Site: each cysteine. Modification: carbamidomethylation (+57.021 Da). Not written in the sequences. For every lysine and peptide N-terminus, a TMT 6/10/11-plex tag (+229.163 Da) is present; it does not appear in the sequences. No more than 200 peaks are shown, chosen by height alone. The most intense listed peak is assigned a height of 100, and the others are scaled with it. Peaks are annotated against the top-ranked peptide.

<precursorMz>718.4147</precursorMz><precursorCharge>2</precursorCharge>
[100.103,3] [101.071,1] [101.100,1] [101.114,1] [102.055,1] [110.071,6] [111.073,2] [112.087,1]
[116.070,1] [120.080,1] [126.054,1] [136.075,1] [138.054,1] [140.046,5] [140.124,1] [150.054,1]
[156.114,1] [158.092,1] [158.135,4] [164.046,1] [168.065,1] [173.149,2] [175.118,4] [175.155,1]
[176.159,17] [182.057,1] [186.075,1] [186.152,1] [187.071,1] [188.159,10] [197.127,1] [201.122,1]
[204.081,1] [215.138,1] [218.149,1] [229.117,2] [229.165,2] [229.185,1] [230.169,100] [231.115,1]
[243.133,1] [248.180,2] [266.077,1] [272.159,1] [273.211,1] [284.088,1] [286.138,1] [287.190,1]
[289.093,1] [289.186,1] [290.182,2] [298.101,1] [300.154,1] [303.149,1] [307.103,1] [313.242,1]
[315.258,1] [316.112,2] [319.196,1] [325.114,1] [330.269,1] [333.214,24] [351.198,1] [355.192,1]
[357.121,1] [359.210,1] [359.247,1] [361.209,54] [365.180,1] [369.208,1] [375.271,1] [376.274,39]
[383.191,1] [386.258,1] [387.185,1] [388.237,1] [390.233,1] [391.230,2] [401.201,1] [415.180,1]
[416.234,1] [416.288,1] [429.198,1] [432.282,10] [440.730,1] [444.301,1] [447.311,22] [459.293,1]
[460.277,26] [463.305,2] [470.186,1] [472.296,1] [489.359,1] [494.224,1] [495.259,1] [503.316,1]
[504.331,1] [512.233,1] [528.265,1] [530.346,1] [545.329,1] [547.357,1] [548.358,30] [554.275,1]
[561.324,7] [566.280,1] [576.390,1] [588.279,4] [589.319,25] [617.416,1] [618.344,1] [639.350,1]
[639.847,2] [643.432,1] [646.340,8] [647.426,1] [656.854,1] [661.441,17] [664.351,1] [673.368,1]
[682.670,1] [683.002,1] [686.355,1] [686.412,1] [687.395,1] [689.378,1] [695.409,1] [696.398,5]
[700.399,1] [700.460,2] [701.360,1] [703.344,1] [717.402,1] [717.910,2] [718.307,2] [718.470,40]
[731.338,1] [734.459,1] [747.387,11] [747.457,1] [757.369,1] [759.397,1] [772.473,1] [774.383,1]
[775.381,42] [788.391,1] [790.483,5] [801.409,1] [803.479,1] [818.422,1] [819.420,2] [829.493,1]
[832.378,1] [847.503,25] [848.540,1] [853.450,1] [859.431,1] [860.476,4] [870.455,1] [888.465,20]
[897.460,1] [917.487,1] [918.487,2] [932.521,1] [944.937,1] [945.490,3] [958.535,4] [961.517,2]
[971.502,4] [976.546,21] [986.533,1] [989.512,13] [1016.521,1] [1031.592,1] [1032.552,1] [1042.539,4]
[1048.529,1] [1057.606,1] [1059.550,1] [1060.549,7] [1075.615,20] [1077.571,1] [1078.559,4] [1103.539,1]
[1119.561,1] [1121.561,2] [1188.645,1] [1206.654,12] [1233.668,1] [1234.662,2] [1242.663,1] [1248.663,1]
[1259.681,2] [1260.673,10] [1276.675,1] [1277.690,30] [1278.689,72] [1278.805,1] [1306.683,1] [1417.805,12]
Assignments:
- intact tag, 230.169
- b1, 361.209
- b5, 775.381
- y1, 376.274
- y3, 548.358
- b2, 460.277
- y6, 847.503
- b3, 589.319
- a1, 333.214
- y2, 447.311
- y7, 976.546
- b6, 888.465
- y8, 1075.615
- y4, 661.441
- b7, 989.512
- a5, 747.387
- a2, 432.282
- b4, 646.340
- b8, 1060.549
- a3, 561.324
- y5, 790.483
- b7-H2O, 971.502
- a6, 860.476
- b8-H2O, 1042.539
- y7-H2O, 958.535
- internal-EGE, 316.112
- internal-VE, 229.117
- a7, 961.517
- internal-VEGE, 415.180
- y5-H2O, 772.473
- y6-H2O, 829.493
- internal-VE-CO, 201.122
- y3-H2O, 530.346
- a8, 1032.552
- internal-EG, 187.071
- internal-VEG, 286.138
- immonium E, 102.055
- y8-H2O, 1057.606
- internal-IT, 215.138
- b6-H2O, 870.455
- y1-NH3, 359.247
- internal-GEI, 300.154
- internal-EGE-H2O, 298.101
- internal-IT-H2O, 197.127
- internal-EGEI, 429.198
- internal-GEIT, 401.201
- b5-H2O, 757.369
- a4, 618.344
- y4-H2O, 643.432
- internal-EI, 243.133
What it could be:
1) MVEGEITAK - 99%
PTMs: only the fixed ones
Theoretical neutral mass: 1434.8158 Da
Intensity explained: 62%
Bond coverage: 8 of 8
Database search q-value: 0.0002
Protein's organism: Nematostella vectensis
Order not fixed by the main ion series: none

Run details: Species sampled: Nematostella vectensis. Sample conditions: material: decellularized mesoglea (extracellular matrix). The proteins had been digested by trypsin. Source instrument: Q Exactive.